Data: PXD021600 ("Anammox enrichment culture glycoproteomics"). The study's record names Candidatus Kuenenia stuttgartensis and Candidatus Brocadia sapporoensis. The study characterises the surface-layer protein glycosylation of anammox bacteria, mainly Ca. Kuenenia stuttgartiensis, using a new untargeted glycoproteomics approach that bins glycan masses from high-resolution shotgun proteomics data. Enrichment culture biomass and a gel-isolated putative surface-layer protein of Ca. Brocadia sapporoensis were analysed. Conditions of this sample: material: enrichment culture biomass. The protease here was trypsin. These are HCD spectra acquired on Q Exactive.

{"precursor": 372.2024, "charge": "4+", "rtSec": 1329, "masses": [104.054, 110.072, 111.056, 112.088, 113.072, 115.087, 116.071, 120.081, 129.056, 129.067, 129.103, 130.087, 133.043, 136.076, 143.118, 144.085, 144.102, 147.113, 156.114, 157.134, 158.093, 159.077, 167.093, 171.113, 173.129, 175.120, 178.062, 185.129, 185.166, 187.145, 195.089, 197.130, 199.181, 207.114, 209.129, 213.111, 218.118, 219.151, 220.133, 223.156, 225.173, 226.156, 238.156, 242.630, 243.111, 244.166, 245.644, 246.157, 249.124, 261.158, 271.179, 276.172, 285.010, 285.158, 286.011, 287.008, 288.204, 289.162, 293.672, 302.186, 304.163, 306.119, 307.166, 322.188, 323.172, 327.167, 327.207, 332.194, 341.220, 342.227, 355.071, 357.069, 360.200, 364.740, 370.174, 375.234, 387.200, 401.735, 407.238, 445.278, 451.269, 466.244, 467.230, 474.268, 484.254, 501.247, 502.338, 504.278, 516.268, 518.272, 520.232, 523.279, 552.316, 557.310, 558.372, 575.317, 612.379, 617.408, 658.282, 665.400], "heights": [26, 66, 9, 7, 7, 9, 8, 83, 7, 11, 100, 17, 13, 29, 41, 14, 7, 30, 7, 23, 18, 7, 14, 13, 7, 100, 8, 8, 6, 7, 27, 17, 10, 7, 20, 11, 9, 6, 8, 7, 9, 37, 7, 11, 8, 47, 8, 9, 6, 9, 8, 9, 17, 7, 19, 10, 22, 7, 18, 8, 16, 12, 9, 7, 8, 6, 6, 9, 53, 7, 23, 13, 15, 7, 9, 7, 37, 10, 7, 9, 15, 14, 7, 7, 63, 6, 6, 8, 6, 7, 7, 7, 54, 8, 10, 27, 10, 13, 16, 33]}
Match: KPNTGEGHITYLR
Chance of being right: 0.99
Mods: none; Chemical formula: C65H104N20O20; Error: +4.6 ppm; Backbone bonds with an ion: 8 of 12; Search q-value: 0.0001; Neutral mass: 1484.780 Da; Order not fixed by the main ion series: K1-P2, N3-T4, G5-G7
Labelled peaks:
175.12 → y1
288.20 → y2
451.27 → y3
552.32 → y4
665.40 → y5
401.74 → y6(2+)
523.28 → y9(2+)
226.16 → b2
518.27 → b10(2+)
158.09 → y1-NH3
271.18 → y2-NH3
209.13 → b2-NH3
322.19 → b3-H2O
323.17 → b3-NH3
370.17 → internal PNTG
110.07 → immonium H
112.09 → immonium R-NH3
136.08 → immonium Y